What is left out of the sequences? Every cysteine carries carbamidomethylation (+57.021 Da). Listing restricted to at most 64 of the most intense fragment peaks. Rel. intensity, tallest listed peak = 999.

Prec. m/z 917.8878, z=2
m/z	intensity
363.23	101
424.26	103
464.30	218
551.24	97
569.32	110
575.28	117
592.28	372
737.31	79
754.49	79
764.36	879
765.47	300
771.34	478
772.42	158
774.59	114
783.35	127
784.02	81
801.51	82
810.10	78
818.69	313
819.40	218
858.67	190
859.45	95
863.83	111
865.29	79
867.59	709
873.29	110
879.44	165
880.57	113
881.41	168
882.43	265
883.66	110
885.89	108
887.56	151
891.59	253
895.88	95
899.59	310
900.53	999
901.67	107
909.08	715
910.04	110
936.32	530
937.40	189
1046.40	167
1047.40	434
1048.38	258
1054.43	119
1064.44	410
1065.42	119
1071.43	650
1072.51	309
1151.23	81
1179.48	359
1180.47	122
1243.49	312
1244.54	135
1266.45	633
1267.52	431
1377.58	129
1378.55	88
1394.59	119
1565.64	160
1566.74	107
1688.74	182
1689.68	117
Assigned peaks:
mz,ion
363.23,y3
424.26,b5-NH3
464.30,y4
551.24,b6-H2O
569.32,b6
575.28,y5-NH3
592.28,y5
754.49,b8-NH3
764.36,y7
765.47,y7 iso1
771.34,b8
772.42,b8 iso1
783.35,y15++
810.10,y16-H2O++
818.69,y16++
867.59,y17++
879.44,y8
880.57,y8 iso1
881.41,b9-H2O
882.43,b9-NH3
909.08,precursor-H2O++
936.32,y9
937.40,y9 iso1
1046.40,y10-H2O
1047.40,y10-NH3
1048.38,y10-NH3 iso1
1054.43,b11-NH3
1064.44,y10
1065.42,y10 iso1
1071.43,b11
1072.51,b11 iso1
1179.48,y11
1180.47,y11 iso1
1243.49,b13
1244.54,b13 iso1
1266.45,y12
1267.52,y12 iso1
1377.58,y13-NH3
1378.55,y13-NH3 iso1
1394.59,y13
1565.64,y15
1566.74,y15 iso1
1688.74,b17
1689.68,b17 iso1
Best hit: TPAGNQSDQGN[Deamidated]GDQTTDK 0.99
PTMs: deamidation on N11
Monoisotopic mass: 1833.7613 Da
Backbone bonds with an ion: 14 of 17
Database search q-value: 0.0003
Protein: Mitochondria-eating protein C-terminal domain-containing protein (A0A8W8KSA7)
Measured neutral mass: 1833.761 Da
Order taken from the database: G4-N5, G12-D13, T16-D17

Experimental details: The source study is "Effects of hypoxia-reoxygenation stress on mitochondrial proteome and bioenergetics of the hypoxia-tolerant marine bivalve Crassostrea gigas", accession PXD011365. The sample material stems from Magallana gigas. Recorded for this sample: material: gill mitochondria; extract: phosphoprotein-enriched mitochondrial proteins. Protease for the digest: trypsin. MS2 resolution: low (0.5 m/z tolerance).